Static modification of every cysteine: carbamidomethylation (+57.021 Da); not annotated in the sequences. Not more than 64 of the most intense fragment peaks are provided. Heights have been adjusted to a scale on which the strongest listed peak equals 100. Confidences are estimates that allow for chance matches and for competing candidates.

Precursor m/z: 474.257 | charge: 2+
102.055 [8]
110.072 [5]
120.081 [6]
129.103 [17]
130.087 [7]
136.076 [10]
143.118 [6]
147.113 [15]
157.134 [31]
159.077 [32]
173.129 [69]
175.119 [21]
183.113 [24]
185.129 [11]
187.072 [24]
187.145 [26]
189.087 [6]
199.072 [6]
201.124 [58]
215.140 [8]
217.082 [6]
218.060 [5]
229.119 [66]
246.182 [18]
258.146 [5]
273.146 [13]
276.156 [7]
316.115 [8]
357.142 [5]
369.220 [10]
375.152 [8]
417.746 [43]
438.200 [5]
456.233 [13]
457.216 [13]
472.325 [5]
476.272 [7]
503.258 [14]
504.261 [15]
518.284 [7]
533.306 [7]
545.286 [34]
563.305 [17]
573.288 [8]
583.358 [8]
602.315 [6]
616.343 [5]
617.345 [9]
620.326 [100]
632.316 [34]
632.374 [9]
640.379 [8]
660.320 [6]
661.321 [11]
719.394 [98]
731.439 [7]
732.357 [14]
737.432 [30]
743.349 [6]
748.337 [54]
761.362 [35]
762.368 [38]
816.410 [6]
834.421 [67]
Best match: LDVGSTEVK
Probability correct: 99%
Lower-ranked matches: nothing close
Modifications: none
Calculated monoisotopic mass: 946.4971 Da
Matched intensity: 40%
Cleavages seen: 8 of 8
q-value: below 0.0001
Neutral mass: 946.499 Da
Fragment matches:
ion	m/z
imm. E	102.055
y1-H2O	129.103
y1-NH3	130.087
y1	147.113
int. ST	189.087
a2	201.124
b2	229.119
y2	246.182
int. GSTE	375.152
y4	476.272
y5	563.305
b6	573.288
y6-H2O	602.315
y6	620.326
y7	719.394
y8-H2O	816.410
y8	834.421

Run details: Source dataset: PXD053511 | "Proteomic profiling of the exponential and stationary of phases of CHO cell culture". Organism(s): Cricetulus griseus. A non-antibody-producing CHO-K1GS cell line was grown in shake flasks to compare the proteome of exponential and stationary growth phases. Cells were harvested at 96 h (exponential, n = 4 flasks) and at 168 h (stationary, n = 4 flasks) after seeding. Protein cleavage by trypsin. Tandem mass spectra were obtained on Orbitrap Eclipse by means of HCD fragmentation.